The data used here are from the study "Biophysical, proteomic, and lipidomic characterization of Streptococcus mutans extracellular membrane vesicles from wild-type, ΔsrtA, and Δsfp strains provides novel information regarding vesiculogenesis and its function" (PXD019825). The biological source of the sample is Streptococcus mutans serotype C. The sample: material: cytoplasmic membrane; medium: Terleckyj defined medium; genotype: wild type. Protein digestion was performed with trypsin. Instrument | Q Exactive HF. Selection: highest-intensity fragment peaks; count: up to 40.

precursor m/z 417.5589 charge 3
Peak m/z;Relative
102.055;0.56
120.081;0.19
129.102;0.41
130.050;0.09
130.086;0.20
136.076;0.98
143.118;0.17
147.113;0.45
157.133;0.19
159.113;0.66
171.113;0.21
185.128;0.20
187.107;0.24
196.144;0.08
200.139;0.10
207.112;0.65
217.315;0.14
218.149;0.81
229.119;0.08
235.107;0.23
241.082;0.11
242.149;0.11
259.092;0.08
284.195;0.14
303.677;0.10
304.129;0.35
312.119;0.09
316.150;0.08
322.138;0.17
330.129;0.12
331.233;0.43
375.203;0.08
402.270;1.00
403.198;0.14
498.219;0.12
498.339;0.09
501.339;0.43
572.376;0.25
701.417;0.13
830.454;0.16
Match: AYSVEEAVALAK - 99%
Modified residues: none; Molecular formula: C56H91N13O19; Calculated monoisotopic mass: 1249.6554 Da; Precursor error: -0.4 ppm; Explained intensity: 92%; Bond coverage: 10 of 11; Species: Streptococcus mutans; Order taken from the database: A1-Y2
Fragment assignments:
y4: 402.270
imm Y: 136.076
y2: 218.149
int(SV-CO): 159.113
a2: 207.112
imm E: 102.055
y1: 147.113
y5: 501.339
y3: 331.233
y1-H2O: 129.102
b3-H2O: 304.129
y6: 572.376
int(SV): 187.107
b2: 235.107
int(AV): 171.113
int(AL): 185.128
y1-NH3: 130.086
int(AL-CO): 157.133
int(AV-CO): 143.118
b3: 322.138
y8: 830.454
b4-H2O: 403.198
int(VAL): 284.195
y7: 701.417
int(EEA): 330.129
int(EE-H2O): 241.082
int(AVA): 242.149
y2-H2O: 200.139
int(EEA-H2O): 312.119
int(SVE): 316.150
int(EE): 259.092
int(VE): 229.119